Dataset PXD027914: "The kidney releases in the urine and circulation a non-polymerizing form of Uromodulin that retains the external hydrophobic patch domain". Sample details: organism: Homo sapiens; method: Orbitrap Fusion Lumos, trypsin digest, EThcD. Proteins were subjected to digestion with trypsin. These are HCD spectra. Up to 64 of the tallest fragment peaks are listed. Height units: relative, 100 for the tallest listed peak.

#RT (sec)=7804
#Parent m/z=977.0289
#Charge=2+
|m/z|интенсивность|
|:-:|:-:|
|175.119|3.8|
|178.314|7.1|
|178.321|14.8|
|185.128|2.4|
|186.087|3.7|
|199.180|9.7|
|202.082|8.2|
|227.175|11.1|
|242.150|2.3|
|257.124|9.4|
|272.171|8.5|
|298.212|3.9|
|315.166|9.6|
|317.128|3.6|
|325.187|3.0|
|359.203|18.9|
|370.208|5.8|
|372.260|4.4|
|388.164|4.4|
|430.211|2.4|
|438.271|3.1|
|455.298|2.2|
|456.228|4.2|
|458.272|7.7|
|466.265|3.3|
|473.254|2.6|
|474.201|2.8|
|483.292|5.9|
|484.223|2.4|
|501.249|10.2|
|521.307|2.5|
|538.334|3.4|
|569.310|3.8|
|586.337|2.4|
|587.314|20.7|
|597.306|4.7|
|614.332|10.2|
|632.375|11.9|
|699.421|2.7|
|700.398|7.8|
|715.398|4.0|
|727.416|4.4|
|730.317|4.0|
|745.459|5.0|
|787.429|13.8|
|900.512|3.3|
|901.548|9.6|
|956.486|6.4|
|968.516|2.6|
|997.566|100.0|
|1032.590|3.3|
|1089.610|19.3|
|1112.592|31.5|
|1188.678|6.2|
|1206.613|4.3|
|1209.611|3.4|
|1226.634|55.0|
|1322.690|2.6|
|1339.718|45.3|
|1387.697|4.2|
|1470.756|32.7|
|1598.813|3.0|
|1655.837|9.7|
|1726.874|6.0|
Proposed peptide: LLAGQMLNDPLSIEVSPR, 95%
PTMs: none; Monoisotopic mass: 1952.0401 Da; Precursor error: +1.6 ppm; Explained intensity: 76%; Backbone bonds with an ion: 16 of 17; Measured neutral mass: 1952.043 Da; Residues whose order the peaks leave open: none
Peak annotations: y1 = 175.12 | internal LA = 185.13 | internal GQ = 186.09 | a2 = 199.18 | b2 = 227.18 | internal LAG = 242.15 | internal AGQ = 257.12 | y2 = 272.17 | b3 = 298.21 | internal GQM = 317.13 | y3 = 359.20 | internal LAGQ = 370.21 | internal AGQM = 388.16 | internal GQML = 430.21 | a5 = 455.30 | y4 = 458.27 | b5-NH3 = 466.27 | internal MLND = 474.20 | b5 = 483.29 | a6 = 586.34 | y5 = 587.31 | b6-NH3 = 597.31 | b6 = 614.33 | a7 = 699.42 | y6 = 700.40 | b7 = 727.42 | y7 = 787.43 | y8 = 900.51 | b9 = 956.49 | prec-NH3^2 = 968.52 | y9 = 997.57 | y10 = 1112.59 | y11-NH3 = 1209.61 | y11 = 1226.63 | y12-NH3 = 1322.69 | y12 = 1339.72 | y13 = 1470.76 | y14 = 1598.81 | y15 = 1655.84 | y16 = 1726.87